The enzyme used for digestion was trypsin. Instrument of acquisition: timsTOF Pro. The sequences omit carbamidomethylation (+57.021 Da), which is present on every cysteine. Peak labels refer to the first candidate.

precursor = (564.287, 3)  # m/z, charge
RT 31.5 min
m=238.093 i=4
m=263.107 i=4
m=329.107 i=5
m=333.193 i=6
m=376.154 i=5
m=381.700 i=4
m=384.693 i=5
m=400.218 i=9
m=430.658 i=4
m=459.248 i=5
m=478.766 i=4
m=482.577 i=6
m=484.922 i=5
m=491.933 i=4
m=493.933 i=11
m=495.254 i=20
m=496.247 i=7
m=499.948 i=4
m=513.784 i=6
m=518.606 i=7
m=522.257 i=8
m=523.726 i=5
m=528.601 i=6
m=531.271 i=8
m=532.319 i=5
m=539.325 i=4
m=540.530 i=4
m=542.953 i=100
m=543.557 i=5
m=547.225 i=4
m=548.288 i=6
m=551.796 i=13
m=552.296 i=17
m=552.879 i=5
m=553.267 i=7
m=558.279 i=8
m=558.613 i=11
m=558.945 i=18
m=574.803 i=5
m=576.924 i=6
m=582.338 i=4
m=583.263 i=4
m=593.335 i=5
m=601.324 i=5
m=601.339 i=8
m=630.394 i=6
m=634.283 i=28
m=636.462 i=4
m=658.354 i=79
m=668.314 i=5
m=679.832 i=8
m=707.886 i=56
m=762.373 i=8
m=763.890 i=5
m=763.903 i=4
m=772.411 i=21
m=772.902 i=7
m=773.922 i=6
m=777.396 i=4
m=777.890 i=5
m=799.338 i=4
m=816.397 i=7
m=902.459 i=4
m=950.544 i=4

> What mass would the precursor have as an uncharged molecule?
1689.839 Da, where the mass equals 3 times (m/z − 1.00728).

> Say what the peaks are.
ion	m/z
y3	333.193
b3	376.154
y9^2	495.254
precursor-CH4SO^3	542.953
y10^2	551.796
y10^2 isotope	552.296
precursor-H2O^3	558.279
precursor-NH3^3	558.613
precursor-NH3^3 isotope	558.945
y11^2	601.324
y6	634.283
y12^2	658.354
b12^2	679.832
y13^2	707.886
y7	762.373
y14-NH3^2	763.890
y14^2	772.411
b7	816.397

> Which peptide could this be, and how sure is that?
M[Oxidation]EVNVLNIKGEDTGR
How sure: confident

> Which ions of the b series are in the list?
b3, b7 and b12.

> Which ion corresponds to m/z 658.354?
At m/z 658.354: y12^2, corresponding to the last 12 residues (NVLNIKGEDTGR), charge 2+.

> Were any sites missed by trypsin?
Yes, 1: after K9.